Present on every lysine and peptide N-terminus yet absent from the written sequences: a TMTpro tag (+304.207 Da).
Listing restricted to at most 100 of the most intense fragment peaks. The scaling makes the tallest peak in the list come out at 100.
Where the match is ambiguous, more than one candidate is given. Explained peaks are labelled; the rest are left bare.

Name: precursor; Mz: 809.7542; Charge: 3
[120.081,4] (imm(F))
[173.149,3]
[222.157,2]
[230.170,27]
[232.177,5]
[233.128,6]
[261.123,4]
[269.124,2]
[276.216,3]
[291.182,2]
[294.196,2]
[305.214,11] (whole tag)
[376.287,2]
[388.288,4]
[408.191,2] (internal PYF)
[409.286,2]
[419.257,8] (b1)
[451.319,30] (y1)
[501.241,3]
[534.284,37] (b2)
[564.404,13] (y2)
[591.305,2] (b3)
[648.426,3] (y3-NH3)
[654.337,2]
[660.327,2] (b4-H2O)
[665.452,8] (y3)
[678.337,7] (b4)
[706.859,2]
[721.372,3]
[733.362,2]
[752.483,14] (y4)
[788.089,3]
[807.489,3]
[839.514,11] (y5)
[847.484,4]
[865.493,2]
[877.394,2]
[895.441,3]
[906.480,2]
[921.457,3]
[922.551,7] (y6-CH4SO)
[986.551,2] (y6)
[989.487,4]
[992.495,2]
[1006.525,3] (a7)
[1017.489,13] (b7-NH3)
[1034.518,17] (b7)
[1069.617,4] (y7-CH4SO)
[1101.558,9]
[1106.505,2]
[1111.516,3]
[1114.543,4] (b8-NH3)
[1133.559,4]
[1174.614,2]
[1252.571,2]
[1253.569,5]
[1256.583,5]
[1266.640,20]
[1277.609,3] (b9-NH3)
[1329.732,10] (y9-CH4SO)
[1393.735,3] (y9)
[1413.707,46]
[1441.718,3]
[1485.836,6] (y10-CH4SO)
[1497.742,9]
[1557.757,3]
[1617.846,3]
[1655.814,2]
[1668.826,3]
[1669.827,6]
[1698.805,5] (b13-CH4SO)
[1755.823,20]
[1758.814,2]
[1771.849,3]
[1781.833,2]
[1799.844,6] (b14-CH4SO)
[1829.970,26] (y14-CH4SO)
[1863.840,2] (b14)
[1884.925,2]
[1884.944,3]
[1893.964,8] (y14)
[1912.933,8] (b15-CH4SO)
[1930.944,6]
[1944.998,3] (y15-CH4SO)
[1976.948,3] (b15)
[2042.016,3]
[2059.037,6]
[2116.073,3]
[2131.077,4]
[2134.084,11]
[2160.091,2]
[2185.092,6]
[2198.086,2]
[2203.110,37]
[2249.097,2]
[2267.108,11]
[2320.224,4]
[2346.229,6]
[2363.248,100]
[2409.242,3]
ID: NDGSAERPYFM(+15.99)SSTLK - confident
PTMs: oxidation on M11
Molecular formula: C93[13C]14H169N23[15N]4O34S
Share of listed intensity explained: 38%
Backbone bonds with an ion: 11 of 15
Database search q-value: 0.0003
From protein: Choline transporter-like protein 2 (Slc44a2, Q8BY89)
Location: 678-693
Observed mass: 2426.241 Da
Stretches of unproven order: A5-R7, P8-F10

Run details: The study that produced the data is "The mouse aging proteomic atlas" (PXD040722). The material is from Mus musculus. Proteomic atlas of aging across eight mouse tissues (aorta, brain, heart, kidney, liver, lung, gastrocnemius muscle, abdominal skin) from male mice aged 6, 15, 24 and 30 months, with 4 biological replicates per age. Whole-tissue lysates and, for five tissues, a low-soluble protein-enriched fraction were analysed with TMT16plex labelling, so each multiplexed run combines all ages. Conditions of this sample: strain: C57BL/6J; genotype: wild type; mixed in run: ages 6, 15, 24 and 30 months. The peptides come from proteins digested with trypsin. Which instrument? Orbitrap Fusion Lumos.